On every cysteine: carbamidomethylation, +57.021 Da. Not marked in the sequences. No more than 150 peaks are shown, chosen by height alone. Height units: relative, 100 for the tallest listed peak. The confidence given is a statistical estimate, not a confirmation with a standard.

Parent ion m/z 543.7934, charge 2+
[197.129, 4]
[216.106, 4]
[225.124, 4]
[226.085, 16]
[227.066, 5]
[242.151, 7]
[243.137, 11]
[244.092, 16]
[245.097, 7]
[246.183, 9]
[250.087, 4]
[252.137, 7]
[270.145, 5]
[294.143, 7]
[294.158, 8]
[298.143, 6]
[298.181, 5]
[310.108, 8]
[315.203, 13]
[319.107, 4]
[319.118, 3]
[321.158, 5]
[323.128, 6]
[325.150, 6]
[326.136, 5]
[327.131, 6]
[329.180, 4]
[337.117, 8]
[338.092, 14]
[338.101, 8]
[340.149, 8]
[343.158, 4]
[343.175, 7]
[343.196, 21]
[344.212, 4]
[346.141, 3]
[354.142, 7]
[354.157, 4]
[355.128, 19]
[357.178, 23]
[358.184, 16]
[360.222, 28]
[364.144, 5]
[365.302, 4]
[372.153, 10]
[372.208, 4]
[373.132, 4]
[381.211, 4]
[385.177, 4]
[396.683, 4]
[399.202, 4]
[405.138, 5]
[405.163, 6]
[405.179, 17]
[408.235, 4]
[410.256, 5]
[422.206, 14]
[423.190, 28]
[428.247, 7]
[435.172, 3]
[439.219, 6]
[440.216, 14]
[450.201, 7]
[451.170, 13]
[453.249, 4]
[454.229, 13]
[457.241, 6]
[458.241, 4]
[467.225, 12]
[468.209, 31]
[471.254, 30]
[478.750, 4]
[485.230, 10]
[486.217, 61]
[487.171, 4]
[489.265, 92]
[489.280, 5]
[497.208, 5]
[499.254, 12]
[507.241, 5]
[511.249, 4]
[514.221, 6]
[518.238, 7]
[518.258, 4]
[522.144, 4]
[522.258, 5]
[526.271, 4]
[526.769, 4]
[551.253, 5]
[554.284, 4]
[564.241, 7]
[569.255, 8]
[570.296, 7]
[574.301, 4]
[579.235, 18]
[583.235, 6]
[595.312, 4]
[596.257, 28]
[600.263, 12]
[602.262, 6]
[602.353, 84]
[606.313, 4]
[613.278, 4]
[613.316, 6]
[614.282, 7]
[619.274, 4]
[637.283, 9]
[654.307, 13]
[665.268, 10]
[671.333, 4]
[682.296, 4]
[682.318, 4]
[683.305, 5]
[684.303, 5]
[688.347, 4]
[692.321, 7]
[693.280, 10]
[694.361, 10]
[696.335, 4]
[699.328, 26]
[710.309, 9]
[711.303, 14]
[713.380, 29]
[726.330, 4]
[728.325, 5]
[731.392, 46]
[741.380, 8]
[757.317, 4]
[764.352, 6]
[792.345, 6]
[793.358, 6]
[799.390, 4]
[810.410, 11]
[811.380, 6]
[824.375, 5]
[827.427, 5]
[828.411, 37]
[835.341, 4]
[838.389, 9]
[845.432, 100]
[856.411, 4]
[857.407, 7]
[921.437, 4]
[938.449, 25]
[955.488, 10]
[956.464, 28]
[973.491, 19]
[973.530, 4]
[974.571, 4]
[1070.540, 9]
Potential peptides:
1. LQNEIENVK	firm
Formula: C46H79N13O17
Precursor mass error: +0.5 ppm
Matched intensity: 45%
Order not shown by the fragments: V8-K9
Fragment annotation: 246.183 (y2 +VK), 360.222 (y3 +N), 489.265 (y4 +E), 602.353 (y5 +I), 731.392 (y6 +E), 845.432 (y7 +N), 973.491 (y8 +Q), 242.151 (b2 +LQ), 485.230 (b4 +NE), 343.196 (y3-NH3), 471.254 (y4-H2O), 713.380 (y6-H2O), 827.427 (y7-H2O), 828.411 (y7-NH3), 955.488 (y8-H2O), 956.464 (y8-NH3), 225.124 (b2-NH3), 467.225 (b4-H2O), 468.209 (b4-NH3), 824.375 (b7-NH3), 457.241 (a4), 244.092 (internal NE), 325.150 (internal ENV-H2O), 343.158 (internal ENV), 354.142 (internal QNE-H2O), 357.178 (internal NEI), 372.153 (internal QNE), 486.217 (internal NEIE)

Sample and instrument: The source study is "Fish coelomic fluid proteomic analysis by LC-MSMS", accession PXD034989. The protein sample was treated with trypsin for digestion. Tandem mass spectra were obtained on timsTOF Pro.